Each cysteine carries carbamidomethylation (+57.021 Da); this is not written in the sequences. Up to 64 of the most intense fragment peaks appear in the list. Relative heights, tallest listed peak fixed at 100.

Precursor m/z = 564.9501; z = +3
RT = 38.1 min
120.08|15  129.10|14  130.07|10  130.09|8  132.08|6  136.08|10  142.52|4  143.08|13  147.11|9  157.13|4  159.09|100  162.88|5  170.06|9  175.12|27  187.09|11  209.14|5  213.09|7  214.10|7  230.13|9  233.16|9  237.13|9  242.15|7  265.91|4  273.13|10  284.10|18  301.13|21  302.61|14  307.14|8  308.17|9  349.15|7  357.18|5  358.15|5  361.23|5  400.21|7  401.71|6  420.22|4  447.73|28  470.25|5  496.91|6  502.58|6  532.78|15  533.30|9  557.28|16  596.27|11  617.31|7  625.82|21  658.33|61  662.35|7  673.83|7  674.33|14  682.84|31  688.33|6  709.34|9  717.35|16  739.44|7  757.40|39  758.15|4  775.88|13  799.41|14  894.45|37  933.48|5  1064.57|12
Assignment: AAWNWGLHVTSSAHR, 99%
Chemical formula: C76H109N25O20; Mass error: +0.2 ppm; Explained intensity: 61%; Bond coverage: 10 of 14; Source protein: Oxidoreductase molybdopterin-binding domain-containing protein (ASPBRDRAFT_173972, A0A1L9UNY7); Protein positions: 501-515; Residues the ladder does not order: G6-L7, S12-H14
Assigned peaks:
159.09  W immonium
658.33  y6
757.40  y7
894.45  y8
682.84  y12(2+)
447.73  y8(2+)
175.12  y1
301.13  WN internal
625.82  y11(2+)
557.28  y5
532.78  y10(2+)
674.33  y12-NH3(2+)
143.08  b2
775.88  y13(2+)
1064.57  y10
273.13  WN-CO internal
308.17  GLH internal
237.13  HV internal
617.31  y11-NH3(2+)
673.83  y12-H2O(2+)
470.25  y4
358.15  NWG internal
209.14  HV-CO internal

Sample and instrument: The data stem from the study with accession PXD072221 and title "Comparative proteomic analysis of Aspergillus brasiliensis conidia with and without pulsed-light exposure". Species: Aspergillus brasiliensis CBS 101740. Recorded for this sample: strain: CBS 101740; material: conidia; treatment: untreated control; dose: 0 J/cm2. Enzyme used for proteolysis: trypsin. The mass spectrometer used for acquisition was Q Exactive HF.